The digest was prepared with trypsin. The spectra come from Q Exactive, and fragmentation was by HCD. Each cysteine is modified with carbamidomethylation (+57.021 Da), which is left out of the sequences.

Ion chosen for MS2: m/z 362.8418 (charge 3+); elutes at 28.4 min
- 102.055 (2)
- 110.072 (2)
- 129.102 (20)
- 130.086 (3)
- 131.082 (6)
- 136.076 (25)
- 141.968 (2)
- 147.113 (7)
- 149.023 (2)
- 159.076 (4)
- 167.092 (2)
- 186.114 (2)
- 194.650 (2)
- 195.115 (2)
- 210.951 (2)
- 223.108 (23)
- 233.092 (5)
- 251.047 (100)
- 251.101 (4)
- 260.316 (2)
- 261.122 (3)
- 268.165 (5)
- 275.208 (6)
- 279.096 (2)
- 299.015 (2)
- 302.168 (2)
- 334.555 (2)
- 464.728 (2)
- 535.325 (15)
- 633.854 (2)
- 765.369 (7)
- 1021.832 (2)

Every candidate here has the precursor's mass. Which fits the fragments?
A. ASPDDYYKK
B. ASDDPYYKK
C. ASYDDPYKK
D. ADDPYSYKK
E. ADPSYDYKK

C: ASYDDPYKK.

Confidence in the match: firm, 99%
Identified fragments:
y1-H2O: 129.102
y1-NH3: 130.086
a2: 131.082
immonium Y: 136.076
y1: 147.113
b2: 159.076
y4(2+): 268.165
y2: 275.208
y7(2+): 464.728
y4: 535.325
y6: 765.369